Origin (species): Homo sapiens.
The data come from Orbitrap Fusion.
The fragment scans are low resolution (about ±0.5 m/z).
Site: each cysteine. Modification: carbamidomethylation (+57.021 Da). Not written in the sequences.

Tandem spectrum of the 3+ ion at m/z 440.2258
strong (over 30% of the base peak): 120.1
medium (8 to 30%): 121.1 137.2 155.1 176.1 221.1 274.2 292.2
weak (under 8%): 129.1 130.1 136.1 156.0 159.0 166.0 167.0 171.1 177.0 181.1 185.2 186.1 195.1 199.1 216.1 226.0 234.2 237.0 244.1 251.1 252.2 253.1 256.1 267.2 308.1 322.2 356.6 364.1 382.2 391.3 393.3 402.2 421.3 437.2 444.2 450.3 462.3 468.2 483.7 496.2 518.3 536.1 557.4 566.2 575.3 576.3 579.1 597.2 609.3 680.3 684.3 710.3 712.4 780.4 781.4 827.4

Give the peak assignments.
155.1: y1 +K(+8.01), 292.2: y2 +H, 391.3: y3 +V, 462.3: y4 +A, 575.3: y5 +L, 712.4: y6 +H, 827.4: y7 +D, 137.2: y1-H2O, 274.2: y2-H2O, 444.2: y4-H2O, 221.1: a2, 120.1: F immonium

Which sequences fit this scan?
FTNEDHLAVHK(+8.01)
Match confidence: 0.99

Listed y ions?
y1, y2, y3, y4, y5, y6 and y7.

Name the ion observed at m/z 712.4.
Peak m/z 712.4 -> y6: the last 6 residues (HLAVHK), charge 1+.

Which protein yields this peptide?
Cyclic AMP-dependent transcription factor ATF-2 (ATF2, P15336), residues 36 to 46 (shared; other genes: 1).